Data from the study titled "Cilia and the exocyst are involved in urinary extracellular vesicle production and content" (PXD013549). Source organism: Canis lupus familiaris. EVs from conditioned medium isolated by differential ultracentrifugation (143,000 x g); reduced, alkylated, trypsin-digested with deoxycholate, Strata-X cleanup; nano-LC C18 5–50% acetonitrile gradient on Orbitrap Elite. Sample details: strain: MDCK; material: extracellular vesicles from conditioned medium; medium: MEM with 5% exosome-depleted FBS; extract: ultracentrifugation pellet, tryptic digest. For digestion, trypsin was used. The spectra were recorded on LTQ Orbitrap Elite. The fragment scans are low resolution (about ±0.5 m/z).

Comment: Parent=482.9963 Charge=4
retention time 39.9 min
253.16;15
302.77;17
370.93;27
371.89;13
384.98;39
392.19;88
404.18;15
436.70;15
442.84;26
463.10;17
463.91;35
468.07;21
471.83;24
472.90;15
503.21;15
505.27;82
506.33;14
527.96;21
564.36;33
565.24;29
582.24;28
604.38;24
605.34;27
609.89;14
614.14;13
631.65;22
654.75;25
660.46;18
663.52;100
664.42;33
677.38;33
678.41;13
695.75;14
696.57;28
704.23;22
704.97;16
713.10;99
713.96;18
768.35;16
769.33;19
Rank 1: [+57.0215]-KSEHATERETVVLGC[+57.0215]R (confidence 10%); KSEH[+57.0215]ATERETVVLGC[+57.0215]R (confidence 10%); K[+57.0215]SEHATERETVVLGC[+57.0215]R (confidence 10%)
Same sequence; the site is what is uncertain.
Explained peaks, taking the likeliest candidate:
253.16 → y_4²⁺
302.77 → y_5²⁺
392.19 → y_3
505.27 → y_4
506.33 → y_4 13C
582.24 → y_15³⁺ or a_5
604.38 → y_5
609.89 → y_10²⁺
614.14 → b_10²⁺
660.46 → y_11²⁺
663.52 → b_11²⁺
695.75 → y_12²⁺
713.10 → b_12²⁺
769.33 → b_13²⁺